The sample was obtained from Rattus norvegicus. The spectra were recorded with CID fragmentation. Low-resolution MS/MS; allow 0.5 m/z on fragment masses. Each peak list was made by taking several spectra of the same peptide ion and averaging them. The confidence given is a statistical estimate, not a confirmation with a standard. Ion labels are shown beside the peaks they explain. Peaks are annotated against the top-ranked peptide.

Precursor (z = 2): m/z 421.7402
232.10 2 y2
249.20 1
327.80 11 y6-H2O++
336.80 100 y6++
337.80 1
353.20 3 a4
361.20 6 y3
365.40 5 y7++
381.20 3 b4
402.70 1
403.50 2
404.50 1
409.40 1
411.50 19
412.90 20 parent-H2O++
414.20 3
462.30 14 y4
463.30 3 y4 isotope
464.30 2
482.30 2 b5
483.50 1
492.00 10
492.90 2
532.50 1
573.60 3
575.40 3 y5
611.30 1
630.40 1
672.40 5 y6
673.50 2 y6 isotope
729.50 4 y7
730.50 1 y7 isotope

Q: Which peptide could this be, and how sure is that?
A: LGPLTEGR
Confidence: 0.99

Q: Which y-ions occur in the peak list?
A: y2, y3, y4, y5, y6 and y7.

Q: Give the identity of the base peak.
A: mz=336.80; ion=y6++; description=the last 6 residues (PLTEGR), charge 2+

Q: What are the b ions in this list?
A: b4 and b5.

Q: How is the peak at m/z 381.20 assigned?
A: Ion b4 is the peak at m/z 381.20: the first 4 residues (LGPL), charge 1+.